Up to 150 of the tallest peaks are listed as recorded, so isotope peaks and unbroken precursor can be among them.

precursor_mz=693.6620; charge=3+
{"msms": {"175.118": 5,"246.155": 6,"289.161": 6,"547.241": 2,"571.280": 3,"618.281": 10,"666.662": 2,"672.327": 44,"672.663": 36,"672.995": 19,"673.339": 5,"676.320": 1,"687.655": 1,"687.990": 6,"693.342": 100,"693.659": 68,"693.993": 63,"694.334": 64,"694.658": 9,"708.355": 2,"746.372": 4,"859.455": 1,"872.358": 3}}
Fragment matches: 175.118 y1, 289.161 y2, 547.241 y4, 618.281 y5, 746.372 y6, 859.455 y7, 571.280 b5, 672.327 b6, 687.655 precursor-H2O^3, 687.990 precursor-NH3^3, 693.659 precursor^3, 693.993 precursor^3 13C, 694.334 precursor^3 13C2
Sequence: RDEAVTGQSEM[+15.9949]LKAEENR
Reliability: fairly confident, 90%
PTMs: oxidation on M11
Precursor mass error: -2.7 ppm
Matched intensity: 60%
Cleavages seen: 8 of 17
Protein match: Small ribosomal subunit protein bS6 (rpsF, Q88DE8)
Organism: Pseudomonas putida
Residues the ladder does not order: R1-V5, G7-M11

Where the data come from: The origin of the sample is Pseudomonas putida KT2440. Conditions of this sample: strain: PaW85 (KT2440 isogenic); material: whole cells; genotype: rluA deletion; medium: M9 glucose + casamino acids; time: mid-log phase. Digested with trypsin. The experiment used LTQ Orbitrap XL as its mass spectrometer.